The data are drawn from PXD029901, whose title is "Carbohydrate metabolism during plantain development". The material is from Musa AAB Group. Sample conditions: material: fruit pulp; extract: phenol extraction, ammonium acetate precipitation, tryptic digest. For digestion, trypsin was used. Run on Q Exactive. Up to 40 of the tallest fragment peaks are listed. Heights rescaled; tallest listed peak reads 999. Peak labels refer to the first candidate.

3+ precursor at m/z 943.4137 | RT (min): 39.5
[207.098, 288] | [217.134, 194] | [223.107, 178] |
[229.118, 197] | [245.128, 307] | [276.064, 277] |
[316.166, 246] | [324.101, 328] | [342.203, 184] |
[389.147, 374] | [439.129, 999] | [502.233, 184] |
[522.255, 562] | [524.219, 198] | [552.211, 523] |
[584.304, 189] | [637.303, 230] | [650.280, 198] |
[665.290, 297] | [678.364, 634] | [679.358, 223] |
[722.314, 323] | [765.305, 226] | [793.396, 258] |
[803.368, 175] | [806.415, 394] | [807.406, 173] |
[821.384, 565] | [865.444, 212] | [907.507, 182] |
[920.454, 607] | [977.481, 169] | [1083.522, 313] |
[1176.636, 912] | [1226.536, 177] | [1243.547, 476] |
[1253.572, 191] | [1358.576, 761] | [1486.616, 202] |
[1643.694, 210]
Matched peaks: 207.098 -> y2 | 217.134 -> PF-CO internal | 229.118 -> DL internal | 245.128 -> PF internal | 276.064 -> C(cam)D internal | 316.166 -> PFA internal | 324.101 -> b2 | 342.203 -> DLL internal | 389.147 -> C(cam)DL internal | 439.129 -> b3 | 502.233 -> C(cam)DLL internal | 522.255 -> y5 | 524.219 -> a4 | 552.211 -> b4 | 637.303 -> a5 | 665.290 -> b5 | 678.364 -> y6 | 722.314 -> b6 | 803.368 -> b7-H2O | 806.415 -> y7 | 821.384 -> b7 | 920.454 -> y8 | 1083.522 -> y9 | 1226.536 -> y10-NH3 | 1358.576 -> y11
Putative IDs:
* YC(cam)DLLGVSYGDNLDC(cam)YNQRPFAST, probability 99%
Mods: carbamidomethylation on C2 and carbamidomethylation on C15
Intensity explained: 70%
Observed mass: 2827.219 Da